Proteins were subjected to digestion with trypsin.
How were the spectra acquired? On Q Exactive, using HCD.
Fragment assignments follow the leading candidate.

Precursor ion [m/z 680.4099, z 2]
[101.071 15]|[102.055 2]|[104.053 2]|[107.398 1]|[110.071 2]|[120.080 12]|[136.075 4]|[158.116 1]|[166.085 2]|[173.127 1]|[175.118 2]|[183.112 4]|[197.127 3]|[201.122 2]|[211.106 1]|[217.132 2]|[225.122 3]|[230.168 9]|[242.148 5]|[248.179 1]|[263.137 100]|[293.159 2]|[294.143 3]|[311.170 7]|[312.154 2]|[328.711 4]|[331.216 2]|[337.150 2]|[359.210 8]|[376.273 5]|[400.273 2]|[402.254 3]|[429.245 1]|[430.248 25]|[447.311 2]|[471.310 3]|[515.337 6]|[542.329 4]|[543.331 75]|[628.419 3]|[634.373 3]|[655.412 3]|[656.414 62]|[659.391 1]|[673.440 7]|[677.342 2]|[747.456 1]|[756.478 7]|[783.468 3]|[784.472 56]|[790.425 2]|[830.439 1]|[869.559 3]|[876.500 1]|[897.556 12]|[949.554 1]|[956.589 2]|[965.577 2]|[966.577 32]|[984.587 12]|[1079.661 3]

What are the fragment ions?
* 166.085 = y1 +F
* 263.137 = y2 +P
* 359.210 = b1 +(+229.16)-E
* 430.248 = b2 +A
* 543.331 = b3 +L
* 656.414 = b4 +L
* 784.472 = b5 +Q
* 897.556 = b6 +I
* 984.587 = b7 +S
* 966.577 = b7-H2O
* 1079.661 = b8-H2O
* 331.216 = a1
* 402.254 = a2
* 515.337 = a3
* 628.419 = a4
* 756.478 = a5
* 869.559 = a6
* 956.589 = a7
* 173.127 = int(IS-CO)
* 183.112 = int(IS-H2O)
* 201.122 = int(IS)
* 242.148 = int(LQ)
* 101.071 = imm Q
* 102.055 = imm E
* 120.080 = imm F
* 230.168 = tag ion

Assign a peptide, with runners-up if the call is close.
(+229.16)-EALLQISIPF
Assignment confidence: near certain, 99%

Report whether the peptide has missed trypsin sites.
No, none.